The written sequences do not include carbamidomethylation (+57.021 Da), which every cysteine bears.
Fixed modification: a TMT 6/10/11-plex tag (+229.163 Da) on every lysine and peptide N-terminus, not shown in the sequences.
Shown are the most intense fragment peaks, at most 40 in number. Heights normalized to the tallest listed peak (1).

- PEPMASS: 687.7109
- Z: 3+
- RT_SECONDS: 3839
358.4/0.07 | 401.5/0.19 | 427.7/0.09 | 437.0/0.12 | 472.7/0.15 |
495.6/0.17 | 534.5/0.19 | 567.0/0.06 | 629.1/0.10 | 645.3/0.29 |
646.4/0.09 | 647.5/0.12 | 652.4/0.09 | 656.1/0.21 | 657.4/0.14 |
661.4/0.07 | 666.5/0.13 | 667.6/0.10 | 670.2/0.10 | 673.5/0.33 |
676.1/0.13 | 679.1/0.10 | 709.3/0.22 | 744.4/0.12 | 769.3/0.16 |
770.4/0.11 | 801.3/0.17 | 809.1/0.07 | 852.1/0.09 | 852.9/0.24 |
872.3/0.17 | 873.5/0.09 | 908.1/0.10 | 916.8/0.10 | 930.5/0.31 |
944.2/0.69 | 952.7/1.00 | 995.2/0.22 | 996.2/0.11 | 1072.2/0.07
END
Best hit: QSAEVGAAETTLTELRR
Chance of being right: 99%
Mods: only the fixed ones
Elemental formula: C83[13C]4H150N25[15N]O31
Monoisotopic mass: 2060.1065 Da
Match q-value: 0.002
Source protein: Keratin, type I cytoskeletal 18 (KRT18, P05783)
Protein's organism: Homo sapiens
Neutral mass: 2060.111 Da
Specificity: one end was not made by the enzyme
Order taken from the database: A3-E4, T10-R16
Labelled peaks:
- b1, 358.4
- b8++, 472.7
- y8++, 495.6
- b4, 645.3
- b4 isotope, 646.4
- y5-NH3, 657.4
- y13++, 709.3
- b5, 744.4
- y6-H2O, 769.3
- b6, 801.3
- y15++, 809.1
- y16++, 852.9
- b7, 872.3
- b7 isotope, 873.5
- b16++, 944.2

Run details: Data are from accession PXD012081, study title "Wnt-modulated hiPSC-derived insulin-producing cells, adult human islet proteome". Taxon: Homo sapiens. Experimental condition: run type: fraction series; material: hiPSC-derived pancreatic endocrine cells and adult pancreatic islets (mixed in TMT pool); extract: basic pH reversed-phase peptide fraction. Cleaved with trypsin. Run on Orbitrap Fusion, fragmented with CID. The fragment scans are low resolution (about ±0.5 m/z).